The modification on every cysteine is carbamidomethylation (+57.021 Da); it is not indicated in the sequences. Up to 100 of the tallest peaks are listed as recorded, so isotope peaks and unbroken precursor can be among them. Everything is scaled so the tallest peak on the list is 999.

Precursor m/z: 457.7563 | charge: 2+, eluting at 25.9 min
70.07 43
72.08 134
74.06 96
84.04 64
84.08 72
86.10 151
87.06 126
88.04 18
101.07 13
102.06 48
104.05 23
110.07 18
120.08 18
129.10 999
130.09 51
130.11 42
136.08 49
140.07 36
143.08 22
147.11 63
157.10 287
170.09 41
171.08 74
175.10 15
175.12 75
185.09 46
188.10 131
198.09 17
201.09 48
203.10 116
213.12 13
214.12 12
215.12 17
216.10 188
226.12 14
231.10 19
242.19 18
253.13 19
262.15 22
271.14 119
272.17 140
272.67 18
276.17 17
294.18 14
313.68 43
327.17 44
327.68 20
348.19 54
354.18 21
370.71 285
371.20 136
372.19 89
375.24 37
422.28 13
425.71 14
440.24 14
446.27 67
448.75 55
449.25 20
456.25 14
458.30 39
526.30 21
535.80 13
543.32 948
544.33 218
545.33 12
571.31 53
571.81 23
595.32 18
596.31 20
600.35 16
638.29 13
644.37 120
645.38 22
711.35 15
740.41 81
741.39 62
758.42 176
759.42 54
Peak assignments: 70.07 = imm. P, 72.08 = imm. V, 74.06 = imm. T, 86.10 = imm. L/I, 87.06 = imm. N, 129.10 = a2, 130.11 = a2+i, 157.10 = b2, 175.12 = y1, 188.10 = int NT-CO, 198.09 = int NT-H2O, 214.12 = int VN, 216.10 = int NT, 253.13 = b3-H2O, 262.15 = y2, 271.14 = b3, 272.17 = y5(2+), 272.67 = y5(2+)+i, 313.68 = y6-H2O(2+), 354.18 = b4-H2O, 370.71 = y7-H2O(2+), 371.20 = y7-NH3(2+), 372.19 = b4, 375.24 = y3, 446.27 = y4, 448.75 = precursor-H2O(2+), 449.25 = precursor-H2O(2+)+i, 526.30 = y5-NH3, 543.32 = y5, 544.33 = y5+i, 545.33 = y5+2i, 644.37 = y6, 645.38 = y6+i, 740.41 = y7-H2O, 741.39 = y7-NH3, 758.42 = y7, 759.42 = y7+i
Leading candidate: GVNTPALSR [99%]
Modified residues: none
Monoisotopic mass: 913.4981 Da
Precursor mass error: -0.1 ppm
Share of listed intensity explained: 79%
Backbone bonds with an ion: 7 of 8
Protein's organism: Nasonia vitripennis

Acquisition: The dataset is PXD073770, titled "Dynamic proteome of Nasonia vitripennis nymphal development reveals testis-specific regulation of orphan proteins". Derived from Nasonia vitripennis. Proteins were subjected to digestion with trypsin. Acquisition instrument: Q Exactive HF.